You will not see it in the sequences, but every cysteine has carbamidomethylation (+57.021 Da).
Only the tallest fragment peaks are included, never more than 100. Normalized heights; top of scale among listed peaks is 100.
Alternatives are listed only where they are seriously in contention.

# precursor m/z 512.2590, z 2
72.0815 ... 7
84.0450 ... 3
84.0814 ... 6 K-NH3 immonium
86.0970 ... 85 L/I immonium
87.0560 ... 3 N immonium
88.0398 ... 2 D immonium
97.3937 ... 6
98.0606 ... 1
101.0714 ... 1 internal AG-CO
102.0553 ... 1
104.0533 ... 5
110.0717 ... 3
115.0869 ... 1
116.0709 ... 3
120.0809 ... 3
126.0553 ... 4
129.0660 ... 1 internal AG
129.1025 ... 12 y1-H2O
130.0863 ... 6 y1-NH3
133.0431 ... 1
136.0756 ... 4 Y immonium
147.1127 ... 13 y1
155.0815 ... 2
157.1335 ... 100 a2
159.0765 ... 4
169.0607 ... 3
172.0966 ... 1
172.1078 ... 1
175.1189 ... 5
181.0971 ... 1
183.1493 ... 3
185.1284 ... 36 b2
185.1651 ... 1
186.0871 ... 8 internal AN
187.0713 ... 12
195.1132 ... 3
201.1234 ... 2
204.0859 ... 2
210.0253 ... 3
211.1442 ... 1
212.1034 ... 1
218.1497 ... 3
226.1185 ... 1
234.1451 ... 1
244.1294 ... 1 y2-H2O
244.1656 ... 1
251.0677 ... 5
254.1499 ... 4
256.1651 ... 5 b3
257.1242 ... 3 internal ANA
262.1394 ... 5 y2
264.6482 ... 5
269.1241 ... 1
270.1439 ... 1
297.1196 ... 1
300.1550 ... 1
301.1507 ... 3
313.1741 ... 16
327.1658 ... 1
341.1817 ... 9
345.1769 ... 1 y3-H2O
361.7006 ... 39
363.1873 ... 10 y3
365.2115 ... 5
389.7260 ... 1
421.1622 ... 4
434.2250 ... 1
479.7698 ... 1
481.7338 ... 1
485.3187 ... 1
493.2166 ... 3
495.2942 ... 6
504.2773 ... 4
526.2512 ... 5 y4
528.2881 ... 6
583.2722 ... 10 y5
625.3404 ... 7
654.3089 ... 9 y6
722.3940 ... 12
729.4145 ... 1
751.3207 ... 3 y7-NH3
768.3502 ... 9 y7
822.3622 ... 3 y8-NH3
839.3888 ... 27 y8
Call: AIANAGYTDK
Conf.: near certain, 99%
Formula: C44H70N12O16
Precursor error: +0.2 ppm
Bond coverage: 8 of 9
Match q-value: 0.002
Measured neutral mass: 1022.503 Da
Termini: one end was not made by the enzyme

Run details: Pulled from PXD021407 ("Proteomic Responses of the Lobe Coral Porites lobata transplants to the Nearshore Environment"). Sampled organism(s): Porites lobata. Reciprocal transplant experiment with lobe coral colonies from a polluted nearshore site and a less polluted offshore site, testing whether the populations are locally adapted. Fragments of three colonies per population were back- or cross-transplanted for 30 days (4 origin-by-site treatments) and the coral host proteome was compared. Sample details: material: coral fragment; extract: host S9 post-mitochondrial protein fraction, tryptic digest. The proteins were cleaved with trypsin. Which instrument and fragmentation? Q Exactive and HCD.